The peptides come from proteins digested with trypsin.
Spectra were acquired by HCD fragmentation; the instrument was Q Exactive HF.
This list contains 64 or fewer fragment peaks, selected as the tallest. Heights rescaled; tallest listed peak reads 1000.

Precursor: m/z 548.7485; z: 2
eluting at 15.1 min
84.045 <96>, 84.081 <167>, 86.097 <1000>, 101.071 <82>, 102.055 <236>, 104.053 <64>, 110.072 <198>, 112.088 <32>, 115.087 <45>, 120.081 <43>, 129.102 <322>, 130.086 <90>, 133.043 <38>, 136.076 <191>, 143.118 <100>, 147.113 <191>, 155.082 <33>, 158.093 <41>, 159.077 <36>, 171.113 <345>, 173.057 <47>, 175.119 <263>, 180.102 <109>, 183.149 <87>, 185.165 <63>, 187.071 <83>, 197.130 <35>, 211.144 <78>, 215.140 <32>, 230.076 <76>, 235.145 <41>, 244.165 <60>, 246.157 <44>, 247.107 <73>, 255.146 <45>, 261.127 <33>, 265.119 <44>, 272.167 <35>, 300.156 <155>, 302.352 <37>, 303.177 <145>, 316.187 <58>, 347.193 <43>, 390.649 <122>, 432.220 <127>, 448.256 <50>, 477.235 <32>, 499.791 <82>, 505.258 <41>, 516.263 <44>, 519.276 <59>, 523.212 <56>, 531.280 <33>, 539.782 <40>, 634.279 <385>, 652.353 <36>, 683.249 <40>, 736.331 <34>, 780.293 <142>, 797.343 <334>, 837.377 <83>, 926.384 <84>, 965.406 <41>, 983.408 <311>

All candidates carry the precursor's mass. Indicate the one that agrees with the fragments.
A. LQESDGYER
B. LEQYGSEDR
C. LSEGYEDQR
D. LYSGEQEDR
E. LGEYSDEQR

Option E.

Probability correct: 99%
Peak annotations: 84.045 -> imm. E-H2O; 86.097 -> imm. L/I; 101.071 -> imm. Q; 102.055 -> imm. E; 112.088 -> imm. R-NH3; 136.076 -> imm. Y; 143.118 -> a2; 158.093 -> y1-NH3; 159.077 -> int(GE-CO); 171.113 -> b2; 175.119 -> y1; 187.071 -> int(GE); 265.119 -> y4-H2O++; 300.156 -> b3; 303.177 -> y2; 432.220 -> y3; 634.279 -> y5; 797.343 -> y6; 926.384 -> y7; 983.408 -> y8